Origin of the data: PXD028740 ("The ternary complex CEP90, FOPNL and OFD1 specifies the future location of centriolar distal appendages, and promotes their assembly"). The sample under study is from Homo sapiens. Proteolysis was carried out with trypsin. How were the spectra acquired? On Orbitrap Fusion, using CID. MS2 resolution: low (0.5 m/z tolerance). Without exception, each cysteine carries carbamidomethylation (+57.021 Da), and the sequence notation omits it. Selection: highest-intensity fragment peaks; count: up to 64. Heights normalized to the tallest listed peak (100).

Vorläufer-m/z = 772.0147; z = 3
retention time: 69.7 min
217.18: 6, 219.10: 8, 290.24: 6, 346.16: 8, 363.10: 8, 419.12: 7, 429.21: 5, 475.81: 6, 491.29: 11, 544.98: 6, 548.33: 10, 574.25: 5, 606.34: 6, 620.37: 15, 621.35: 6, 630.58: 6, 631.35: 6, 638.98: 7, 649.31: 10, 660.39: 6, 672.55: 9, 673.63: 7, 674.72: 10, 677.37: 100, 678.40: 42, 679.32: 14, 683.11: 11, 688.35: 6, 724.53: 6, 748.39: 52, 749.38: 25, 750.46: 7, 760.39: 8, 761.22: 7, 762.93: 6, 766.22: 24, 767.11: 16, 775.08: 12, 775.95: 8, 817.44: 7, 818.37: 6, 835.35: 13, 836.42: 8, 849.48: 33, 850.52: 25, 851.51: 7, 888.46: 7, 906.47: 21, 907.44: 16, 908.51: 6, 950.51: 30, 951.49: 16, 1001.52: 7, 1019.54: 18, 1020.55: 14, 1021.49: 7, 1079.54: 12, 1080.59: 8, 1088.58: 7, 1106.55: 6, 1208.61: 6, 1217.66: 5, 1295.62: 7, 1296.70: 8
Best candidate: FAAEETGEALSEETTAGEQSTR
Conf.: confident, 99%
Formula: C94H148N26O42
Theoretical neutral mass: 2313.0244 Da
Backbone bonds with an ion: 17 of 21
Source protein: Guanine nucleotide-binding protein-like 3 (GNL3, Q9BVP2)
Protein's organism: Homo sapiens
Residues whose order the peaks leave open: F1-A2, G7-E8, S20-R22
Fragment annotation: 219.10 -> b2 | 290.24 -> b3 | 346.16 -> y3-NH3 | 363.10 -> y3 | 419.12 -> b4 | 475.81 -> y9 2+ | 491.29 -> y4 | 544.98 -> b11-H2O 2+ | 548.33 -> b5 | 620.37 -> y5 | 649.31 -> b6 | 660.39 -> y6-NH3 | 677.37 -> y6 | 678.40 -> y6 13C | 683.11 -> b13 2+ | 688.35 -> b7-H2O | 724.53 -> b14-H2O 2+ | 748.39 -> y7 | 749.38 -> y7 13C | 766.22 -> precursor-H2O 3+ | 775.08 -> b15-H2O 2+ | 817.44 -> b8-H2O | 835.35 -> b8 | 836.42 -> b8 13C | 849.48 -> y8 | 888.46 -> b9-H2O | 906.47 -> b9 | 950.51 -> y9 | 951.49 -> y9 13C | 1001.52 -> b10-H2O | 1019.54 -> b10 | 1020.55 -> b10 13C | 1079.54 -> y10 | 1080.59 -> y10 13C | 1088.58 -> b11-H2O | 1106.55 -> b11 | 1208.61 -> y11 | 1217.66 -> b12-H2O | 1295.62 -> y12